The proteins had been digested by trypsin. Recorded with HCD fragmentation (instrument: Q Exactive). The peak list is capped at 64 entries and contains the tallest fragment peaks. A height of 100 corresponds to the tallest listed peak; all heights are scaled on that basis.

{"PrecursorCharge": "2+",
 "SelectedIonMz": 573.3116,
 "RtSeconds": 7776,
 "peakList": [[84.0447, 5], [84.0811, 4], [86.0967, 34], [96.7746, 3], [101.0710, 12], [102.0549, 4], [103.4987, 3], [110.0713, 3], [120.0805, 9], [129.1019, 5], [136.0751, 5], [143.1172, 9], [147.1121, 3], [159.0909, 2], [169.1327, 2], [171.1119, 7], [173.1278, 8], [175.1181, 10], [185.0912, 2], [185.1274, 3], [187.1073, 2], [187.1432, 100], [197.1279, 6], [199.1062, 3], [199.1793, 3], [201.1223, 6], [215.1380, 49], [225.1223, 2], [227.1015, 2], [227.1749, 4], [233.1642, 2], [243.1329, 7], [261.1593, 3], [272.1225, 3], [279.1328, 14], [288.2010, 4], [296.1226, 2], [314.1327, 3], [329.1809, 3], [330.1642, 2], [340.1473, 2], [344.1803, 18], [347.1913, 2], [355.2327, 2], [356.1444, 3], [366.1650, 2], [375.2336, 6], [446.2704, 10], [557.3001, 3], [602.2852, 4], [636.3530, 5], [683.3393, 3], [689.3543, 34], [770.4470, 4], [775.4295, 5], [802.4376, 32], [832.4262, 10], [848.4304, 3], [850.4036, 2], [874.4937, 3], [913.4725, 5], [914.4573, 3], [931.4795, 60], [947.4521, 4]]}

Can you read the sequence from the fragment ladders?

Precursor m/z 573.3116, charge 2+, neutral mass 1144.609 Da.

We read the y series from the C-terminus, starting from water plus a proton (19.018):
y1 175.1181: +156.1003 = R
y2 288.2010: +113.0829 = L/I
y3 375.2336: +87.0326 = S
y4 446.2704: +71.0368 = A
y6 689.3543: +243.0839 = a gap that could be D + Q, or E + N, or G + W
y7 802.4376: +113.0833 = L/I
y8 931.4795: +129.0419 = E
From: last y ion; to: whole peptide (MH+); difference: 214.14 = a gap that could be L/I + T

b series read N-terminus first; origin at a proton (1.007):
b2 215.1380: +214.1307 = a gap that could be L/I + T
b3 344.1803: +129.0423 = E

These singly charged ions give only part of the sequence: <214.1307>EL<243.0839>ASLR. Read L as L or I.

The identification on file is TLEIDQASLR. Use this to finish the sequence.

TL accounts for the 214.1307 gap (calc. 214.132).
DQ accounts for the 243.0839 gap (calc. 243.086).
The peptide's calculated mass is 1144.609 Da.

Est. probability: 0.99
Assignments: 187.1432 (a2), 931.4795 (y8), 215.1380 (b2), 86.0967 (imm L/I), 689.3543 (y6), 802.4376 (y7), 344.1803 (b3), 101.0710 (imm Q), 446.2704 (y4), 175.1181 (y1), 173.1278 (int(SL-CO)), 243.1329 (int(LE)), 201.1223 (int(SL)), 375.2336 (y3), 197.1279 (b2-H2O), 913.4725 (y8-H2O), 84.0447 (imm E-H2O), 102.0549 (imm E), 288.2010 (y2), 557.3001 (y5-NH3), 914.4573 (y8-NH3), 225.1223 (int(LE-H2O))